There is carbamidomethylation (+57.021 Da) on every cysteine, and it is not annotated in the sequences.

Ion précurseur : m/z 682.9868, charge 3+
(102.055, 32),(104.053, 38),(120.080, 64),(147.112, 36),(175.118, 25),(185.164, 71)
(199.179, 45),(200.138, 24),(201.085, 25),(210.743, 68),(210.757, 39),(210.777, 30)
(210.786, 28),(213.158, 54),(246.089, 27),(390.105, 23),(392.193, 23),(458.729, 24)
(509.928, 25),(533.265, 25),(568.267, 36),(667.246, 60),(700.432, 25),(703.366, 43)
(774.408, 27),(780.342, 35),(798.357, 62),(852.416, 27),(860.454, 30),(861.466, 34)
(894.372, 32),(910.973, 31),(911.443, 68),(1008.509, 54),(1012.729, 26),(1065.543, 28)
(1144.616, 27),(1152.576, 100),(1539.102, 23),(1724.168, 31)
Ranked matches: {"SETHLTELLENICDNMK": "almost certain"}
Monoisotopic mass: 2045.9398 Da
Intensity explained: 29%
From protein: Protein canopy homolog 2-like (LOC116295646, A0A6P8I3I7)
Location: 77-93
Measured neutral mass: 2045.939 Da
Ion assignments: 102.06 -> immonium E, 104.05 -> immonium M, 147.11 -> y1, 390.11 -> int CDN, 392.19 -> y3, 568.27 -> b5, 667.25 -> y5, 780.34 -> y6, 798.36 -> b7, 894.37 -> y7, 911.44 -> b8

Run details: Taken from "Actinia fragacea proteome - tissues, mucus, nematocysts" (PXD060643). Source species: Actinia fragacea. Conditions of this sample: extract: SDT buffer protein extract, trypsin digest. Proteins were proteolysed with trypsin. Analysis was carried out on Q Exactive HF.